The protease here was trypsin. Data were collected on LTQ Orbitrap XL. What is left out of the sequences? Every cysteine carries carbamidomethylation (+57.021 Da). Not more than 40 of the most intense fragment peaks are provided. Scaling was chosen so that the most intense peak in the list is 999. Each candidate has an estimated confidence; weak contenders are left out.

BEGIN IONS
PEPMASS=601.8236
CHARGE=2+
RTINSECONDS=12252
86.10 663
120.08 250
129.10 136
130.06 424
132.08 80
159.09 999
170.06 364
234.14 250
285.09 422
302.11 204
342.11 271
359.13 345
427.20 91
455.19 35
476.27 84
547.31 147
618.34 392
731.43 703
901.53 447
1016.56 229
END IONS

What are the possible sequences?
WDGILAALESK
Assignment confidence: almost certain

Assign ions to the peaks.
86.10 [immonium L/I] | 129.10 [y1-H2O] | 159.09 [immonium W] | 234.14 [y2] | 302.11 [b2] | 359.13 [b3] | 476.27 [y4] | 547.31 [y5] | 618.34 [y6] | 731.43 [y7] | 901.53 [y9] | 1016.56 [y10]

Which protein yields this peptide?
Periplasmic cystine-binding protein (fliY, Q88RA6), residues 86 to 96.

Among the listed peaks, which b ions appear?
b2 and b3.